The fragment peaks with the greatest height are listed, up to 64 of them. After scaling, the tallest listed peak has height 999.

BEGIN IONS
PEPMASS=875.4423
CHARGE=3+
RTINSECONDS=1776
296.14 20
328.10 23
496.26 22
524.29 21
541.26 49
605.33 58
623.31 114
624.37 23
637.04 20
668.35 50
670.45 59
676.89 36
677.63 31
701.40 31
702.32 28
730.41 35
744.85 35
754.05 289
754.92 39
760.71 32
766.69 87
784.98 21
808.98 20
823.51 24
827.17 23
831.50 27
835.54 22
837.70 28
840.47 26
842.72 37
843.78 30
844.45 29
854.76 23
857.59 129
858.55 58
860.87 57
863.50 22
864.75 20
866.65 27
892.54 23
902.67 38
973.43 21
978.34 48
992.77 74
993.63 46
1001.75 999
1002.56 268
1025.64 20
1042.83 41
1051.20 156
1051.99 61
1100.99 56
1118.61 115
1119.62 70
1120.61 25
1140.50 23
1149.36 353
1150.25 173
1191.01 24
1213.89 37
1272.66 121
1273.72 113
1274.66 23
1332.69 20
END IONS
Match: TPEPVVPTAPEPHPTTSTDQ[+0.9840]PVTPK
Confidence: almost certain, 98%
Molecular formula: C116H182N28O41
Calculated mass: 2623.3017 Da
Explained intensity: 58%
Bonds covered: 10 of 24
Protein match: Mediator of DNA damage checkpoint protein 1 (MDC1, Q14676)
Observed mass: 2623.305 Da
Matched peaks:
* 670.45 = y6+
* 973.43 = y9+
* 1272.66 = y12+
* 754.05 = y14++
* 902.67 = y17++
* 1001.75 = y19++
* 1051.20 = y20++
* 1149.36 = y22++
* 766.69 = y22+++
* 328.10 = b3+
* 623.31 = b6+
* 892.54 = b9+
* 1118.61 = b11+
* 676.89 = b13++
* 1191.01 = b23++
* 605.33 = b6-H2O+
* 624.37 = b6+ isotope
* 1119.62 = b11+ isotope
* 1273.72 = y12+ isotope

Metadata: Sampled organism(s): Homo sapiens. The enzyme used for digestion was trypsin. Fragment m/z values are accurate only to about 0.5.